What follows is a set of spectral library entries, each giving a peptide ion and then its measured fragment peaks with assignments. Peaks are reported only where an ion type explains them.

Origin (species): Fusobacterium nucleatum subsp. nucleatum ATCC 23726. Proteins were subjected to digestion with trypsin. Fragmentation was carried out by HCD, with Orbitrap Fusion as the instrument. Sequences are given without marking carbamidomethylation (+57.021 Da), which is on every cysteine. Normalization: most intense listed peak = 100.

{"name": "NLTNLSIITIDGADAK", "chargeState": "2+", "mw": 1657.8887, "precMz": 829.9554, "ms2": [[200.140, 100, "a2"], [228.134, 75, "b2"], [461.237, 63, "y5"], [903.481, 53, "y9"], [576.264, 52, "y6"], [790.396, 50, "y8"], [216.098, 44, "internal TN"], [218.150, 37, "y2"], [1103.598, 36, "y11"], [215.139, 36, "internal LT"], [329.183, 36, "b3"], [147.113, 35, "y1"], [311.172, 33, "b3-H2O"], [201.124, 25, "y2-NH3"], [197.129, 24, "internal LT-H2O"], [689.349, 23, "y7"], [1016.565, 23, "y10"], [333.177, 19, "y3"], [312.156, 19, "b3-NH3"]]}
Certainty: secure